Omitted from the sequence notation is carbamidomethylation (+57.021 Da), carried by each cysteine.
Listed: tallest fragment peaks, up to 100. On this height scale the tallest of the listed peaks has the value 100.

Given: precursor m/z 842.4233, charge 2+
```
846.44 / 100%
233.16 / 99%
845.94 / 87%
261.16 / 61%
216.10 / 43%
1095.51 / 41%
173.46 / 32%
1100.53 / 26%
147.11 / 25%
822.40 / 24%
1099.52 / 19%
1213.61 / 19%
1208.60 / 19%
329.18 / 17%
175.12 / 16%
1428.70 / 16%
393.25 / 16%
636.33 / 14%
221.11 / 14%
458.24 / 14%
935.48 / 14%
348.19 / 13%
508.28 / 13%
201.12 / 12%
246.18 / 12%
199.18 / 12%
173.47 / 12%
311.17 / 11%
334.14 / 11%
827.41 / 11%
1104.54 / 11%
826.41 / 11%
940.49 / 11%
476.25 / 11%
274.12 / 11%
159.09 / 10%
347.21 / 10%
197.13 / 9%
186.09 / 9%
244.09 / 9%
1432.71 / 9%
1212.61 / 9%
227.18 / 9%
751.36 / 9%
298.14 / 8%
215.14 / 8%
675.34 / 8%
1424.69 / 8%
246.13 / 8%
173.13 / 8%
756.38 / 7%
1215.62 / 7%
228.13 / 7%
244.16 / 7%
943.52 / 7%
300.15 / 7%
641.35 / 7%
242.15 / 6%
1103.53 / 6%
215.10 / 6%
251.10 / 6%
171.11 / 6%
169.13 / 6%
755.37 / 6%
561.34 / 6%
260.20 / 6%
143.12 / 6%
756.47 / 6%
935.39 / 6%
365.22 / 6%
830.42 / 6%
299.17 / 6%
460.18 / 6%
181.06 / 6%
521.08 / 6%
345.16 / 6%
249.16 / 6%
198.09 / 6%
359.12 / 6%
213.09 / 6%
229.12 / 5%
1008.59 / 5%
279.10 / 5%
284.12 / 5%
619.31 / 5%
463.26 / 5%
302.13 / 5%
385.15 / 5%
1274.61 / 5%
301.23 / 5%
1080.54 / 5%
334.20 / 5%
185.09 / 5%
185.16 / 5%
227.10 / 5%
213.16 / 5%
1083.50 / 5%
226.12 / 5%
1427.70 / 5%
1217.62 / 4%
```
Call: FLSQICLADQDFVK
Certainty: firm, 99%
Error: -1.0 ppm; Neutral mass: 1682.832 Da; Residues whose order the peaks leave open: F1-L2
Peak identities:
147.11	y1
246.18	y2
393.25	y3
508.28	y4
636.33	y5
751.36	y6
822.40	y7
935.48	y8
1095.51	y9
1208.60	y10
261.16	b2
348.19	b3
476.25	b4
619.31	y5-NH3
458.24	b4-H2O
233.16	a2
300.15	internal-LAD
311.17	internal-LSQ-H2O
329.18	internal-LSQ
345.16	internal-CLA
359.12	internal-DQD
460.18	internal-CLAD

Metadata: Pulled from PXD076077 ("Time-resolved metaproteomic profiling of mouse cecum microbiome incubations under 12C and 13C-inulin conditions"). The protease used was trypsin. Instrument = Orbitrap Fusion; fragmentation = HCD.